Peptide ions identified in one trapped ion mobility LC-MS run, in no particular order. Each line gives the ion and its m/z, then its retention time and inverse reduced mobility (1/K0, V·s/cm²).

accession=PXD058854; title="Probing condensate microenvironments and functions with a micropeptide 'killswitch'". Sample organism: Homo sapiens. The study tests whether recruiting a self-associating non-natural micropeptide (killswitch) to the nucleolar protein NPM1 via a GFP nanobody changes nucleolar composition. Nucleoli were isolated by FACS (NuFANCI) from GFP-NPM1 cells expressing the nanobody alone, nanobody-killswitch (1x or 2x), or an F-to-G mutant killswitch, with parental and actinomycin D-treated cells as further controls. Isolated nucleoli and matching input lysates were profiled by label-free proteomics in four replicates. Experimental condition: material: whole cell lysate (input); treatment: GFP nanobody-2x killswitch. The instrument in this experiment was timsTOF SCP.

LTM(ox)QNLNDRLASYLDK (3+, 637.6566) RT 43.1 min; 1/K0 = 0.876
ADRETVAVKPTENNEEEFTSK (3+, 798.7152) RT 19.6 min; 1/K0 = 0.920
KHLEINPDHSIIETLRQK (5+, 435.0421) RT 30.0 min; 1/K0 = 0.767
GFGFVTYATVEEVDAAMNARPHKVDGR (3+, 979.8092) RT 48.4 min; 1/K0 = 1.093
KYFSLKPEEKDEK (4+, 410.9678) RT 16.6 min; 1/K0 = 0.753
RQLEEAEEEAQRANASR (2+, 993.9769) RT 16.7 min; 1/K0 = 1.141
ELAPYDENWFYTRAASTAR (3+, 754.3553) RT 41.2 min; 1/K0 = 0.998
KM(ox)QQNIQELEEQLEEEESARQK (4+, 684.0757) RT 38.8 min; 1/K0 = 0.888
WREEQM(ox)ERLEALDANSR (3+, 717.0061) RT 31.0 min; 1/K0 = 0.897
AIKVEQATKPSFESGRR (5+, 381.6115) RT 17.0 min; 1/K0 = 0.748
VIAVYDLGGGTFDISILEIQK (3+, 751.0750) RT 61.1 min; 1/K0 = 0.988
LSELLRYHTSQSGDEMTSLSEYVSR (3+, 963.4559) RT 39.8 min; 1/K0 = 1.063
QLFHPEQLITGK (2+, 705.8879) RT 36.8 min; 1/K0 = 1.023
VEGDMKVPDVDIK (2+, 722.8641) RT 30.8 min; 1/K0 = 1.011
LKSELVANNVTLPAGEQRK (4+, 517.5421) RT 27.2 min; 1/K0 = 0.837
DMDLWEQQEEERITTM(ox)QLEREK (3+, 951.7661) RT 38.0 min; 1/K0 = 1.124
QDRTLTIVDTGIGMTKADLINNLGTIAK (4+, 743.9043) RT 53.6 min; 1/K0 = 0.992
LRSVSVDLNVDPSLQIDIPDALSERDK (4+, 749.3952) RT 50.0 min; 1/K0 = 0.988
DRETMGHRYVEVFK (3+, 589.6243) RT 22.7 min; 1/K0 = 0.879
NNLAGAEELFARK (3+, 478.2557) RT 33.8 min; 1/K0 = 0.785
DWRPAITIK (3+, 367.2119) RT 33.6 min; 1/K0 = 0.735
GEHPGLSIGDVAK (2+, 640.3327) RT 23.4 min; 1/K0 = 0.961
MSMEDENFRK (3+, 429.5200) RT 18.0 min; 1/K0 = 0.719
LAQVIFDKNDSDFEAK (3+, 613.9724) RT 33.3 min; 1/K0 = 0.886
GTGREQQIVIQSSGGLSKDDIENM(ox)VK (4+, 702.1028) RT 36.6 min; 1/K0 = 0.934
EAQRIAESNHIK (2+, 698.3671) RT 11.5 min; 1/K0 = 0.997
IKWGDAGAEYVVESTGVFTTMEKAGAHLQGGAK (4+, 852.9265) RT 51.1 min; 1/K0 = 1.072
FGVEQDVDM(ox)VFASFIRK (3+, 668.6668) RT 57.8 min; 1/K0 = 0.923